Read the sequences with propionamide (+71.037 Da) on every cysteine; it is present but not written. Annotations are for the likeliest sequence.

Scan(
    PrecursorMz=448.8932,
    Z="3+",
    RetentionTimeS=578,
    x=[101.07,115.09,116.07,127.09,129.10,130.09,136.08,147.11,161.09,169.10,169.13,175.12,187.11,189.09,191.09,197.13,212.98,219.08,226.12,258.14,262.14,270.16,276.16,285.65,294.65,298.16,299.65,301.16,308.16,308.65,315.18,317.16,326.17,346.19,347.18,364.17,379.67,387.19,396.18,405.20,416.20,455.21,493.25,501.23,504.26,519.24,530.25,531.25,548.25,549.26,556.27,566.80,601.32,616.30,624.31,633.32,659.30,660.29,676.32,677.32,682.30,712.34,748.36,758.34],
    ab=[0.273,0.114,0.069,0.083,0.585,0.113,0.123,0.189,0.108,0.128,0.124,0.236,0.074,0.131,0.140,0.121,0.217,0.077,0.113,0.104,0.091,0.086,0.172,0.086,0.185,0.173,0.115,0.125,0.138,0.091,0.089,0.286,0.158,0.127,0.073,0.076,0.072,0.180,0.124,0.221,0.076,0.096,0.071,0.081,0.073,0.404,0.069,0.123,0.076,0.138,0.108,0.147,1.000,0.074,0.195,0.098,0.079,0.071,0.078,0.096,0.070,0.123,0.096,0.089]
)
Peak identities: y1+ (147.11), y2+ (276.16), y3+ (405.20), y4+ (504.26), y5+ (601.32), y5++ (301.16), b2+ (189.09), b5+ (519.24), b6+ (616.30), b6++ (308.65), y1-H2O+ (129.10), y1-NH3+ (130.09), y2-H2O+ (258.14), y3-H2O+ (387.19), y6-NH3+ (712.34), b5-H2O+ (501.23), b6-H2O++ (299.65), b7-NH3++ (364.17), a2+ (161.09), internal-PVE (326.17), internal-PVEE (455.21), immonium Q (101.07)
Top hit: STKDSPQPVEEK, high
Mods: none
Calculated monoisotopic mass: 1343.6569 Da
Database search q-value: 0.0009
Source protein: Ubiquinol-cytochrome c reductase complex assembly factor 1 (UQCC1, A0AAA9RTE2)
Species: Bos taurus
Measured neutral mass: 1343.658 Da
Residues the ladder does not order: S1-T2, K3-S5

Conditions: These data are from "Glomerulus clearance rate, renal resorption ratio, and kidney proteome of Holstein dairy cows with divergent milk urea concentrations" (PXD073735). The sample was taken from Bos taurus. Conditions of this sample: strain: German Holstein; material: kidney cortex and medulla; medium: total mixed ration, 15% crude protein. The proteins underwent trypsin digestion. Note that the instrument was Q Exactive HF.